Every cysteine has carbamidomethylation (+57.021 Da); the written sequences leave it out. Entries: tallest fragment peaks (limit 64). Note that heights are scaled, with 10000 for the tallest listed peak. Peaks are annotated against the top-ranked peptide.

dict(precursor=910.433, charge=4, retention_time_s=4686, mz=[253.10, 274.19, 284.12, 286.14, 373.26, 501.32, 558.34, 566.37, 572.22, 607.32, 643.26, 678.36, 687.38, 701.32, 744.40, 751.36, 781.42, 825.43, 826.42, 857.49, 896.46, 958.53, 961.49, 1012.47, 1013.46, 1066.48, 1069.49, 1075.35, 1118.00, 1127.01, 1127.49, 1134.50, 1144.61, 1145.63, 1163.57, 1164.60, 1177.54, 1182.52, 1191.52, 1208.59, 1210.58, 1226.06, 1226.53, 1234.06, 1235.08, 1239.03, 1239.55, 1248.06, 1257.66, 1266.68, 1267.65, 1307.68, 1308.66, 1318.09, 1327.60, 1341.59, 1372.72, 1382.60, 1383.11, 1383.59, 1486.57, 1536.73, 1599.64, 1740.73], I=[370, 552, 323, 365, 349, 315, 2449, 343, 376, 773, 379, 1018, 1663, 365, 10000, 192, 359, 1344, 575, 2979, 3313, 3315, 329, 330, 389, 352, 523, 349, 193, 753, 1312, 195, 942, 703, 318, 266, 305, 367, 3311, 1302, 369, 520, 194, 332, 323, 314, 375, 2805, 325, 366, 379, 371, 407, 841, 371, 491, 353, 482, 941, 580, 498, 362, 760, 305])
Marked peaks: 274.19 y2, 373.26 y3, 501.32 y4, 558.34 y5, 687.38 y6, 744.40 y7, 857.49 y8, 958.53 y9, 1144.61 y10, 286.14 b3, 607.32 b6, 678.36 b7, 825.43 b8, 896.46 b9, 1208.59 b13, 1307.68 b14, 1536.73 b17, 1069.49 b22^2+, 1127.01 b23^2+, 1191.52 b24^2+, 1248.06 b25^2+, 1118.00 b23-H2O^2+, 1182.52 b24-H2O^2+, 1239.03 b25-H2O^2+, 1382.60 b27-H2O^2+, 1383.11 b27-H2O^2+ 13C
Hits:
#1 DGLLAHAFAPGTGVGGDSHFDDDELWTLGEGQVVR [0.99]
Theoretical neutral mass: 3637.7074 Da; Explained intensity: 72%; Bond coverage: 20 of 34; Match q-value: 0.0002; Protein match: 72 kDa type IV collagenase (MMP2, P08253); Residues: 188-222

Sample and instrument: Source organism: Homo sapiens. Experimental condition: material: dermis (de-epithelialized skin); extract: 0.5 M sodium chloride (loosely bound ECM fraction). Proteins were subjected to digestion with trypsin. The experiment used Q Exactive as its mass spectrometer.